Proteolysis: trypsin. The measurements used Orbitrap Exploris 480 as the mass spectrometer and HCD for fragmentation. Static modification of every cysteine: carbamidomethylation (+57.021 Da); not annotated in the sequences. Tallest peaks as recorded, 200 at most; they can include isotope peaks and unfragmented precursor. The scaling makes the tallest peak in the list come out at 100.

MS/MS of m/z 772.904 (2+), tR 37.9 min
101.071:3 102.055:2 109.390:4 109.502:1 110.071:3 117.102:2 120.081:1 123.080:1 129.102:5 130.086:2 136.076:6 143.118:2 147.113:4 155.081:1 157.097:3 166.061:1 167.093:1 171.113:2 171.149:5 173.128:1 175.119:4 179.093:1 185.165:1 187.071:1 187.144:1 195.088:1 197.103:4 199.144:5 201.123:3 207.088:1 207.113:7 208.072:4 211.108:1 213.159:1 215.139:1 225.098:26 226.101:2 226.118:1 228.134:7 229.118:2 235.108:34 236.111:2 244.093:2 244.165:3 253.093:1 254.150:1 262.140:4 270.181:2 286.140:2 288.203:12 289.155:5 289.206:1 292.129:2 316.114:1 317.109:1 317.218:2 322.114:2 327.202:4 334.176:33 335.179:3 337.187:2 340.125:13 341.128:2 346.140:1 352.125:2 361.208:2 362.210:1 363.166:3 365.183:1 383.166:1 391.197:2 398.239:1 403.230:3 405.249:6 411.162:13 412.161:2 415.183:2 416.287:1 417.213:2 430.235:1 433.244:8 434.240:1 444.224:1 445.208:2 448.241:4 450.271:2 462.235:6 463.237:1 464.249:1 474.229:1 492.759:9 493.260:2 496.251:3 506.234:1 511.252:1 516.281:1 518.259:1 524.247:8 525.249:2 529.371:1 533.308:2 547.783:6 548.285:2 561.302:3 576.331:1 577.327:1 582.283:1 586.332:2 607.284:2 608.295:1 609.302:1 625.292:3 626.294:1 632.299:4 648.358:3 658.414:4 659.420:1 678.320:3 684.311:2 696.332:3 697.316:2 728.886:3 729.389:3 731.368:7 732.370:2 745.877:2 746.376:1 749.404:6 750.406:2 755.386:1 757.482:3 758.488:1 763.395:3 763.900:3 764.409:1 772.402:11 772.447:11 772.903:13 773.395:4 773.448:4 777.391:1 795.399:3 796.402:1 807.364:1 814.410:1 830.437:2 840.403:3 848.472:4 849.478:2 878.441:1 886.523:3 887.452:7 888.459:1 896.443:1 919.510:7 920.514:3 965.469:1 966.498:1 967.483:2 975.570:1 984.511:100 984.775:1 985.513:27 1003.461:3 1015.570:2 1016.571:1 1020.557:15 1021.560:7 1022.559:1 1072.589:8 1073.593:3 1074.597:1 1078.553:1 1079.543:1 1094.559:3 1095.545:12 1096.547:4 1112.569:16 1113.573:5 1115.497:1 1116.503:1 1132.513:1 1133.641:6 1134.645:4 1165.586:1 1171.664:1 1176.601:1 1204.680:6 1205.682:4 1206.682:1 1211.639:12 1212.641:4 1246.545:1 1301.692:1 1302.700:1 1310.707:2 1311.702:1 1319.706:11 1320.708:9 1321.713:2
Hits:
1. YAVVQPGVVNDDLR | firm
PTMs: none
Monoisotopic mass: 1543.7995 Da
Bond coverage: 12 of 13
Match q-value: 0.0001
Order not shown by the fragments: Y1-A2
Identified fragments: y9 = 984.511 | b2 = 235.108 | b3 = 334.176 | y9 M+1 = 985.513 | y10 = 1112.569 | precursor++ = 772.903 | y11 = 1211.639 | y2 = 288.203 | y10-NH3 = 1095.545 | y9++ = 492.759 | b4 = 433.244 | y6 = 731.368 | internal VQ = 228.134 | a2 = 207.113 | y8 = 887.452 | a4 = 405.249 | imm(Y) = 136.076 | y10-H2O++ = 547.783 | internal VV-CO = 171.149 | internal GV-CO = 129.102 | y10 M+1 = 1113.573 | internal VV = 199.144 | y11 M+1 = 1212.641 | y1 = 175.119 | y5 = 632.299 | internal VVQ = 327.202 | y10-NH3 M+1 = 1096.547 | internal GV = 157.097 | y3 = 403.230 | y10-H2O = 1094.559 | imm(Q) = 101.071 | internal DL-CO = 201.123 | b5 = 561.302 | b3 M+1 = 335.179 | y9-NH3 = 967.483 | internal AV = 171.113 | y9++ M+1 = 493.260 | internal AVV = 270.181 | internal AV-CO = 143.118 | y12 = 1310.707 | y10-H2O++ M+1 = 548.285 | y7 = 830.437 | b2 M+1 = 236.111 | internal DL = 229.118 | y6 M+1 = 732.370 | a5 = 533.308 | y8 M+1 = 888.459 | internal AVVQ = 398.239 | y9-H2O = 966.498 | internal PGV = 254.150 | internal QP = 226.118 | y2 M+1 = 289.206 | internal PG = 155.081 | y12 M+1 = 1311.702 | y4 = 518.259
Looks chimeric with: SHDALTAVTSLSVDK (2+, m/z 772.40): y1 = 147.113 | b2 = 225.098 | y2 = 262.140 | b3 = 340.125 | y3 = 361.208 | b4 = 411.162 | y4 = 448.241 | b5 = 524.247 | b6 = 625.292 | y6 = 648.358 | b7 = 696.332 | y7 = 749.404 | b8 = 795.399 | y8 = 848.472 | b9 = 896.443 | y9 = 919.510 | y10 = 1020.557 | y11 = 1133.641 | y12 = 1204.680 | y13 = 1319.706